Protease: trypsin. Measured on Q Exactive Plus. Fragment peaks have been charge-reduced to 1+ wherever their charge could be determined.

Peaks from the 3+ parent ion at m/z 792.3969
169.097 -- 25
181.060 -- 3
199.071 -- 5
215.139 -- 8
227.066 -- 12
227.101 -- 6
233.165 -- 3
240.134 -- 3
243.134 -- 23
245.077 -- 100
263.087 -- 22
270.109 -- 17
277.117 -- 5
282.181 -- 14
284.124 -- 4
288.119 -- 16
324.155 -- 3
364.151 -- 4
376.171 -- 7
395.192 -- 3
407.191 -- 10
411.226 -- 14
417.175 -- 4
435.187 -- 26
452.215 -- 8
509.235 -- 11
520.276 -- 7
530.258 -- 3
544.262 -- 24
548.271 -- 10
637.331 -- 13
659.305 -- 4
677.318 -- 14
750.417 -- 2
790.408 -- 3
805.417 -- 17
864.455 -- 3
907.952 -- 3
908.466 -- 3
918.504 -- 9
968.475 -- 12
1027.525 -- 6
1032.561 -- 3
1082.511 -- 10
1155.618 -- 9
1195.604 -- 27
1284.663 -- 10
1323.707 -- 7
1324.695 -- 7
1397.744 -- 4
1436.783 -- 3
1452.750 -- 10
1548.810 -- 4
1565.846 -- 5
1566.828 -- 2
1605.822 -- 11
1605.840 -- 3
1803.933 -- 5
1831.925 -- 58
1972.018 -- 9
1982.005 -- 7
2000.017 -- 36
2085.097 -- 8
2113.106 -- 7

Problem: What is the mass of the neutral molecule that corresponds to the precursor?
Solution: A neutral mass of 2374.169 Da follows from (m/z − 1.00728) × 3.

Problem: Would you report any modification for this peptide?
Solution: None to report.

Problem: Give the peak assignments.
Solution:
y2 +ED 263.087
y3 +I 376.171
y5 +PA 544.262
b3 +ASE 288.119
b4 +F 435.187
b5 +I 548.271
b6 +E 677.318
b7 +K 805.417
b8 +Y 968.475
b9 +N 1082.511
b10 +L 1195.604
b11 +K 1323.707
b14 +GPA 1548.810
b15 +G 1605.822
b17 +PE 1831.925
b19 +PA 2000.017
b20 +I 2113.106
y2-H2O 245.077
b3-H2O 270.109
b4-H2O 417.175
b5-H2O 530.258
b6-H2O 659.305
b17-NH3²⁺ 907.952
b19-H2O 1982.005
a4 407.191
a5 520.276
a17 1803.933
a19 1972.018
a20 2085.097
int(PA) 169.097
int(IE-CO) 215.139
int(PE) 227.101
int(IE) 243.134
int(EF) 277.117
int(PAI) 282.181
int(GPE) 284.124
int(PEP) 324.155
int(SEF) 364.151
int(PEPA) 395.192
int(EPAI) 411.226
int(PAGPE) 452.215

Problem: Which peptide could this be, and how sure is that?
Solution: ASEFIEKYNLKGPAGPEPAIED (prob. 0.99)

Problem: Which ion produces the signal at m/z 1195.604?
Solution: The ion b10 gives the peak at m/z 1195.604; it corresponds to the first 10 residues (ASEFIEKYNL), charge 1+.

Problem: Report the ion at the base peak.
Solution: m/z 245.077 is y2-H2O: the last 2 residues (ED), charge 1+ after loss of water.

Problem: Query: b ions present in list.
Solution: b3, b4, b5, b6, b7, b8, b9, b10, b11, b14, b15, b17, b19 and b20.